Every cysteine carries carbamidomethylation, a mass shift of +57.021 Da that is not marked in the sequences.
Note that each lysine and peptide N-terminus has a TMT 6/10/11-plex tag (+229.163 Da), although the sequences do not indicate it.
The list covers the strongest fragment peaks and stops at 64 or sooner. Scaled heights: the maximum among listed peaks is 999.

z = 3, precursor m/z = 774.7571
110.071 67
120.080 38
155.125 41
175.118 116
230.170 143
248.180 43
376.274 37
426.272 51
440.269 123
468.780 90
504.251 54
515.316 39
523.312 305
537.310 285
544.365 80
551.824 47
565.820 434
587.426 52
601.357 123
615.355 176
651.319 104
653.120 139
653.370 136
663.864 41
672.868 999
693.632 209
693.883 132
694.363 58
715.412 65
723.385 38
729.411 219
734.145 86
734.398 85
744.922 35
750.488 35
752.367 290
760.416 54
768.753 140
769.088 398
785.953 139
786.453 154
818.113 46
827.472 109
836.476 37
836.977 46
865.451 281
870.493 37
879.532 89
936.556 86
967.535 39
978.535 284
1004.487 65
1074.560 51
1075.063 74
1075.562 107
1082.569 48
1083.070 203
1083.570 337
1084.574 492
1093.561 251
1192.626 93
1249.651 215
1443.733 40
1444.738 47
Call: KYEGHGVDILTFNQSR (99%)
Modifications: only the fixed ones | Elemental formula: C98[13C]8H166N26[15N]2O30 | Calculated mass: 2321.2534 Da | Precursor mass error: -1.7 ppm | Intensity explained: 63% | Backbone bonds with an ion: 13 of 15 | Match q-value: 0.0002 | Protein match: UTP--glucose-1-phosphate uridylyltransferase (CTHT_0053750, G0SBJ0) | Position in protein: 273-288 | Protein's organism: Chaetomium thermophilum | Residues the ladder does not order: N13-S15
Fragment assignments: b8++ at 672.868, b6++ at 565.820, p-NH3+++ at 769.088, y6 at 752.367, b5++ at 537.310, y8 at 978.535, y7 at 865.451, y9 at 1093.561, b9++ at 729.411, y11 at 1249.651, b7++ at 615.355, b10++ isotope at 786.453, tag ion at 230.170, p-H2O+++ at 768.753, b10++ at 785.953, b3++ at 440.269, y1 at 175.118, b11-H2O++ at 827.472, y5 at 651.319, y10 at 1192.626, b4++ at 468.780, b3 at 879.532, b4 at 936.556, immonium H at 110.071, y4 at 504.251, b1 at 587.426, y13 isotope at 1444.738, b11++ isotope at 836.977, b8-H2O++ at 663.864, y13 at 1443.733, immonium F at 120.080, b11++ at 836.476, b2 at 750.488

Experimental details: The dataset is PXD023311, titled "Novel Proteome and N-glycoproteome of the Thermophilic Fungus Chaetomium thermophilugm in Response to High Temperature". Material from Thermochaetoides thermophila was analysed. Sample conditions: strain: CGMCC 3.17990; material: mycelium; medium: CCM medium; time: 3 days growth; temperature: 30, 50 and 55 °C mixed in one TMT set; fraction: 14. Protease for the digest: trypsin. Instrument = Q Exactive Plus; fragmentation = HCD.